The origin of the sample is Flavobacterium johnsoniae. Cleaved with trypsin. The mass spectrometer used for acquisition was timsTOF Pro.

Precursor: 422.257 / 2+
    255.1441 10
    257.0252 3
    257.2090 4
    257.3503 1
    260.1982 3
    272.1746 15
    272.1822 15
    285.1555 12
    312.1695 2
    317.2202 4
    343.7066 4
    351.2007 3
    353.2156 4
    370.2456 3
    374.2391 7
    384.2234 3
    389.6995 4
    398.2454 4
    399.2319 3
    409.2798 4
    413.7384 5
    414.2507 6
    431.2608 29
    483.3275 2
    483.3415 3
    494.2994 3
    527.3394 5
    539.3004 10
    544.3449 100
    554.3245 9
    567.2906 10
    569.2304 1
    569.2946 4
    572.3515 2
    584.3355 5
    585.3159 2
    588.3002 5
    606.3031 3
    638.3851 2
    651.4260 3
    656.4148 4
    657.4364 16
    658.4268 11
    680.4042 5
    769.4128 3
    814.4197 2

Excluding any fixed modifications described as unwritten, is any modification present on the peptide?
No, none.

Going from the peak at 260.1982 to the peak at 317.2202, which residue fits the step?
The interval measures 57.0220 and matches glycine (G), residue mass 57.0215.

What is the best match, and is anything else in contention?
WILGGGIK
Probability: 99%
Close rivals: none

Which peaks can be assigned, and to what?
260.20: y2+, 272.17: a2+, 285.16: internal LGGG, 317.22: y3+, 374.24: y4+, 413.74: parent-NH3++, 431.26: y5+, 544.34: y6+, 657.44: y7+

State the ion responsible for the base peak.
m/z 544.3449 is due to y6+, that is, the last 6 residues (LGGGIK), charge 1+.

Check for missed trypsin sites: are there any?
Count: 0.

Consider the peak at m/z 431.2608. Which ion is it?
For m/z 431.2608, the assignment is y5+: the last 5 residues (GGGIK), charge 1+.